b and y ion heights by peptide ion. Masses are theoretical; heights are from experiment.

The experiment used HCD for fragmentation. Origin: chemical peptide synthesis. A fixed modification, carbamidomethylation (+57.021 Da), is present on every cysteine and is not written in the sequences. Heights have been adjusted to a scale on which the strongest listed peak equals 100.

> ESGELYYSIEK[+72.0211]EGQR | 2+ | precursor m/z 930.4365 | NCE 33
175.1190	14	y1
217.0819	5	b2
274.1034	16	b3
303.1775	3	y2
360.1990	21	y3
403.1460	13	b4
489.2416	11	y4
516.2300	6	b5
679.2933	3	b6
689.3577	21	y5
818.4003	30	y6
842.3567	2	b7
931.4843	23	y7
1018.5164	83	y8
1181.5797	100	y9
1344.6431	75	y10
1457.7271	18	y11
1643.7911	3	y13

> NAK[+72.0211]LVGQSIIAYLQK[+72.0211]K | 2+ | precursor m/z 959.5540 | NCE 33
147.1128	4	y1
186.0873	4	b2
347.2289	17	y2
386.2034	100	b3
475.2875	8	y3
499.2875	24	b4
588.3715	21	y4
598.3559	9	b5
751.4349	17	y5
822.4720	18	y6
935.5560	14	y7
1048.6401	6	y8
1135.6721	15	y9
1263.7307	5	y10
1320.7522	35	y11
1419.8206	23	y12
1532.9047	12	y13

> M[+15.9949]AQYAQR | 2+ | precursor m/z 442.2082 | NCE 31
175.1190	42	y1
219.0798	29	b2
269.1426	4	y4++
303.1775	15	y2
347.1384	34	b3
368.6905	3	y6++
374.2146	60	y3
510.2017	5	b4
537.2780	85	y4
581.2388	4	b5
665.3365	100	y5
736.3737	41	y6

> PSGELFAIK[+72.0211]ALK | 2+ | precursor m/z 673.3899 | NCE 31
147.1128	45	y1
185.0921	100	b2
242.1135	37	b3
260.1969	26	y2
331.2340	42	y3
371.1561	88	b4
431.7735	5	y7++
484.2402	29	b5
488.3155	2	y8++
508.2766	18	b9++
531.3501	56	y4
631.3086	27	b6
644.4341	37	y5
702.3457	25	b7
715.4713	58	y6
815.4298	12	b8
862.5397	80	y7
975.6237	22	y8
1015.5459	3	b9
1086.5830	2	b10
1104.6664	1	y9
1161.6877	3	y10
1248.7198	4	y11

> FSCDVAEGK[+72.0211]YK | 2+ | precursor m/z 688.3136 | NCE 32
147.1128	33	y1
235.1077	59	b2
310.1761	37	y2
433.7345	4	y7++
510.2922	12	y3
567.3137	52	y4
609.2337	3	b5
614.7794	1	y10++
696.3563	56	y5
767.3934	100	y6
866.4618	45	y7
981.4888	37	y8

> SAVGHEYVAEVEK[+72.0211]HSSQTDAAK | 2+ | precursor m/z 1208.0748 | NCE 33
147.1128	15	y1
159.0764	11	b2
289.1870	22	y3
452.2252	62	b5
505.2617	25	y5
581.2678	100	b6
720.3522	29	y7
744.3311	58	b7
807.3843	44	y8
843.3995	46	b8
914.4366	24	b9
944.4432	35	y9
1043.4792	26	b10
1144.5593	26	y10
1273.6019	18	y11

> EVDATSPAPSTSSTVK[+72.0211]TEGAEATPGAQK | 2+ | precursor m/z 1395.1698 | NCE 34
229.1183	3	b2
275.1714	4	y2
344.1452	7	b3
346.2085	2	y3
403.2299	5	y4
415.1823	5	b4
500.2827	100	y5
516.2300	4	b5
601.3304	18	y6
603.2620	3	b6
672.3675	10	y7
771.3519	2	b8
801.4101	9	y8
872.4472	3	y9
929.4687	19	y10
1009.9975	8	y20++
1058.5112	11	y11
1059.4896	6	b21++
1094.0424	4	y22++
1159.5590	19	y12
1359.6750	19	y13
1458.7434	5	y14
1559.7911	4	y15
1646.8231	4	y16
1733.8552	4	y17
1834.9028	2	y18

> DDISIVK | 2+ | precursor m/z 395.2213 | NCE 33
147.1128	96	y1
231.0612	32	b2
246.1812	100	y2
344.1452	5	b3
359.2653	15	y3
431.1772	5	b4
446.2973	86	y4
559.3813	31	y5
674.4083	5	y6